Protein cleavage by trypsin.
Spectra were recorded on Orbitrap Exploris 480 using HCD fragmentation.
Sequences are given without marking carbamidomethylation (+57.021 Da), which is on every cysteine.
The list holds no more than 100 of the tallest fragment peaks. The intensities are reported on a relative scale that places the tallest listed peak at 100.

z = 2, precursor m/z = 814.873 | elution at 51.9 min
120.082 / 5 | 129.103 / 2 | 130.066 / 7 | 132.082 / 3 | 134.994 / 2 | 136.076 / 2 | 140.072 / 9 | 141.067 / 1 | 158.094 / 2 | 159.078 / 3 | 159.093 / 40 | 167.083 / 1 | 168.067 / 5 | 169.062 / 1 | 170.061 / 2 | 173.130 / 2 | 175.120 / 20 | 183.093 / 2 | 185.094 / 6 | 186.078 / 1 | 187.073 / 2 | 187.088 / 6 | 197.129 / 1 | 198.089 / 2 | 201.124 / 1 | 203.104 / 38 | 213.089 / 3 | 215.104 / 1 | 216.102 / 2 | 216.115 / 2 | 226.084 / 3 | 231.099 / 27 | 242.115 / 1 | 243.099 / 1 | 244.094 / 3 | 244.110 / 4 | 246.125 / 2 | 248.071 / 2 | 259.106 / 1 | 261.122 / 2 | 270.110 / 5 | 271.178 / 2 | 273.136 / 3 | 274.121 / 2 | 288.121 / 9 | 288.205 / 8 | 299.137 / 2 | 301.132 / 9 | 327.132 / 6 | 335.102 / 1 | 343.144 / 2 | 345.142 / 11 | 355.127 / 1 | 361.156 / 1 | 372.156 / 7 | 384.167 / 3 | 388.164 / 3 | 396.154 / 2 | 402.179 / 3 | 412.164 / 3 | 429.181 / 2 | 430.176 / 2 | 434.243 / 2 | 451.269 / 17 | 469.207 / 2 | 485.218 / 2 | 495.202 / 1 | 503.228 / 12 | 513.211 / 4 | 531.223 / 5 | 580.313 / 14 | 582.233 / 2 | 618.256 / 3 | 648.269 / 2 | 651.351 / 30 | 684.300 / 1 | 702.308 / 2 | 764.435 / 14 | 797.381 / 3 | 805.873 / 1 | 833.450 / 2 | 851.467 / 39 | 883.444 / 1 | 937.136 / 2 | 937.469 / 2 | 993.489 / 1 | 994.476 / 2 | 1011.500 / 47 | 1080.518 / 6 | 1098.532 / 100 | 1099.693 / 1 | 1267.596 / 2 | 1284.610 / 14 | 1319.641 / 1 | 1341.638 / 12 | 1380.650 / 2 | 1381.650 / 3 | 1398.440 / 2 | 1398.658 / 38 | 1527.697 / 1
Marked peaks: y_1 +R = 175.120, y_2 +I = 288.205, y_3 +Y = 451.269, y_4 +E = 580.313, y_5 +A = 651.351, y_6 +L = 764.435, y_7 +S = 851.467, y_8 +C = 1011.500, y_9 +S = 1098.532, y_10 +W = 1284.610, y_11 +G = 1341.638, y_12 +G = 1398.658, y_13 +E = 1527.697, b_2 +TE = 231.099, b_3 +G = 288.121, b_4 +G = 345.142, b_5 +W = 531.223, b_6 +S = 618.256, y_1-NH3 = 158.094, y_2-NH3 = 271.178, y_3-NH3 = 434.243, y_7-H2O = 833.450, y_8-H2O = 993.489, y_8-NH3 = 994.476, y_9-H2O = 1080.518, y_10-NH3 = 1267.596, y_12-H2O = 1380.650, b_2-H2O = 213.089, b_3-H2O = 270.110, b_4-H2O = 327.132, b_5-H2O = 513.211, a_2 = 203.104, a_5 = 503.228, prec-H2O²⁺ = 805.873, internal-EG-CO = 159.078, internal-EG-H2O = 169.062, internal-SL-CO = 173.130, internal-EG = 187.073, internal-SL = 201.124, internal-GW-CO = 216.115, internal-EGG-H2O = 226.084, internal-EGG = 244.094, internal-GW = 244.110, internal-WS-CO = 246.125, internal-SC = 248.071, internal-WS = 274.121, internal-GGW = 301.132, internal-SCS = 335.102, internal-CSL-H2O = 343.144, internal-CSL = 361.156, internal-GGWS = 388.164, internal-EGGW = 430.176, immonium Y = 136.076, immonium W = 159.093, y_12-H2O+i = 1381.650
Top candidate: TEGGWSCSLAEYIR [confident]
Modifications: only the fixed ones
Elemental formula: C70H105N19O24S
Calculated mass: 1627.7301 Da
Neutral mass: 1627.731 Da
Termini: one end was not made by the enzyme